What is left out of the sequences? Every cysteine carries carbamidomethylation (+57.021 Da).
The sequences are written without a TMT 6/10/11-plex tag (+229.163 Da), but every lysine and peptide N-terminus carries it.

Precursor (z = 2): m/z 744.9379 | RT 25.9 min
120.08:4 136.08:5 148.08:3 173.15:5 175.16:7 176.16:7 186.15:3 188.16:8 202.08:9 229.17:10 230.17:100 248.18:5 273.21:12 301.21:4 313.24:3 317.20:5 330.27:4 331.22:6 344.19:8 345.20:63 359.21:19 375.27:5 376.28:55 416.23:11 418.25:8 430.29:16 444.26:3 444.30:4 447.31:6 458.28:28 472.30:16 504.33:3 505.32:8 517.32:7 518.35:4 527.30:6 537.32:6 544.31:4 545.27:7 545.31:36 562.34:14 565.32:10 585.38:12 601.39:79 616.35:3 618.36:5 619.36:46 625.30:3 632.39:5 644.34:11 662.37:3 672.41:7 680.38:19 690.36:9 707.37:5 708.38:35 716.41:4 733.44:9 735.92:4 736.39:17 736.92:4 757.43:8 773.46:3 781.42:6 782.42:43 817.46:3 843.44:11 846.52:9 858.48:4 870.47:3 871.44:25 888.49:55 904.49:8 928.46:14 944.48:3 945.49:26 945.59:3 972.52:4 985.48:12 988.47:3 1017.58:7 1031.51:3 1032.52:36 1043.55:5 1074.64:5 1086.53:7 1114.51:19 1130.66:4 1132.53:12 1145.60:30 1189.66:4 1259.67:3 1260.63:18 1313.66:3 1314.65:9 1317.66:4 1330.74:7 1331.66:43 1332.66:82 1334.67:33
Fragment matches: y1 (376.28); y2 (504.33); y3 (601.39); y4 (716.41); y5 (817.46); y6 (904.49); y7 (1017.58); y8 (1130.66); b1 (359.21); b2 (472.30); b3 (585.38); b4 (672.41); b5 (773.46); b6 (888.49); a1 (331.22); a2 (444.30); cleaved tag (230.17)
Putative peptide: EILSTDPQK (0.99)
Theoretical neutral mass: 1487.8601 Da; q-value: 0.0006; Source protein: RNA methyltransferase (EU348_22010, A0A411DTJ9); Location: 45-53; Order not fixed by the main ion series: none

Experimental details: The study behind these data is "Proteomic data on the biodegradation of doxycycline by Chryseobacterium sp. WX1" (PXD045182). The sample under study is from Chryseobacterium sp. P567. The sample: strain: WX1; material: cells; time: 24 h; medium: doxycycline degradation medium. Digestion enzyme: trypsin. Setup: Orbitrap Exploris 480, HCD.